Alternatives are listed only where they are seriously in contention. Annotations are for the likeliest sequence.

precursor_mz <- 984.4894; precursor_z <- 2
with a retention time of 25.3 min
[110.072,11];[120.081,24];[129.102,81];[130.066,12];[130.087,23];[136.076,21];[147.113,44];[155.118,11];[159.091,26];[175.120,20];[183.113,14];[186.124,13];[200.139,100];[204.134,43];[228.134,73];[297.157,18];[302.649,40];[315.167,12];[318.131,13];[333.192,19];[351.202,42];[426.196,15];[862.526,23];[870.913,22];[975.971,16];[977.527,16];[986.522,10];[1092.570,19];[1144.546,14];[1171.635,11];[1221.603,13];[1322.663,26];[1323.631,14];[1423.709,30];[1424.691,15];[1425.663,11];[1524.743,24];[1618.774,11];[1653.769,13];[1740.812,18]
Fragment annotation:
200.139: a2
129.102: y1-H2O
228.134: b2
147.113: y1
204.134: y2
351.202: y3
1423.709: y12
1322.663: y11
1524.743: y13
120.081: immonium F
862.526: y7
130.087: y1-NH3
870.913: y15^2
1092.570: y9
333.192: y3-H2O
297.157: b3-H2O
1740.812: y15
977.527: y8
975.971: p-NH3^2
426.196: b4-H2O
1653.769: y14
318.131: int SET
1221.603: y10
186.124: y2-H2O
315.167: b3
Interpretation: NLSETTTEDDLREIFGK [0.99]
Mods: none; Molecular formula: C83H134N22O33; Precursor error: +8.1 ppm; Source protein: Polyadenylate-binding protein (LOC100827201, I1IIT0); Protein's organism: Brachypodium distachyon; Precursor neutral mass: 1966.964 Da

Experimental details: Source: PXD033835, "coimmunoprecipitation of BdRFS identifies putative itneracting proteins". Taxonomy: Brachypodium distachyon. The study looks for proteins that interact with the Brachypodium distachyon Regulator of Stress and Flowering protein (BdRFS) in healthy leaf tissue. An N-terminally His-SUMO-tagged BdRFS, truncated by its first 45 residues to make it soluble, was used as bait for co-immunoprecipitation, and the eluted proteins were identified by LC-MS/MS. Experimental condition: material: leaf; health: healthy; extract: co-immunoprecipitation eluate, in-gel trypsin digest. Digestion: trypsin. Acquisition details: instrument Q Exactive HF, fragmentation HCD.